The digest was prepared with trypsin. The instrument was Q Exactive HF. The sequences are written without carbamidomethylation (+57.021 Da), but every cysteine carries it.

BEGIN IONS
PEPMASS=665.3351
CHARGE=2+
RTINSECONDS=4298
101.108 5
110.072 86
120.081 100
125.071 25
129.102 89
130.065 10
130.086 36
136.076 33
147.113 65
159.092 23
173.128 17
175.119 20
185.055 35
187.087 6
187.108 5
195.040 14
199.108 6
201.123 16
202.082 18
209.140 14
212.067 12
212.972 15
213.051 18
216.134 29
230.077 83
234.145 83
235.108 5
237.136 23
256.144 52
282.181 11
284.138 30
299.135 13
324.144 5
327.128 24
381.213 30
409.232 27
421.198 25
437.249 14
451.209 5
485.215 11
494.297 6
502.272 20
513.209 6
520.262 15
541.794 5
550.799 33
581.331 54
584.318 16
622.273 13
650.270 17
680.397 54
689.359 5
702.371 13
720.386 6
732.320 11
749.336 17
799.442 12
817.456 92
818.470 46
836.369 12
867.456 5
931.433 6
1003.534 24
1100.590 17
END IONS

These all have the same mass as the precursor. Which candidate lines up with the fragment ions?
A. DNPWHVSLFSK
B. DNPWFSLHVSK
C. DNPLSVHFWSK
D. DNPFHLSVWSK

A = DNPWHVSLFSK.

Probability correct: 0.99
Matched peaks: 120.081 F immonium | 817.456 y7 | 129.102 y1-H2O | 110.072 H immonium | 234.145 y2 | 230.077 b2 | 147.113 y1 | 680.397 y6 | 581.331 y5 | 256.144 int PW-CO | 130.086 y1-NH3 | 550.799 y9^2+ | 284.138 int PW | 381.213 y3 | 216.134 y2-H2O | 409.232 y7^2+ | 421.198 int PWH | 327.128 b3 | 1003.534 y8 | 159.092 W immonium | 237.136 int HV | 502.272 y8^2+ | 213.051 b2-NH3 | 202.082 a2 | 1100.590 y9 | 173.128 int SL-CO | 650.270 b5 | 749.336 b6 | 201.123 int SL | 437.249 int HVSL | 209.140 int HV-CO | 622.273 a5 | 299.135 a3 | 212.067 b2-H2O | 836.369 b7 | 799.442 y7-H2O | 485.215 a4 | 931.433 b8-H2O | 720.386 int PWHVSL | 494.297 y4 | 513.209 b4 | 187.108 int VS | 541.794 y9-H2O^2+ | 324.144 int WH | 101.108 K immonium | 235.108 int FS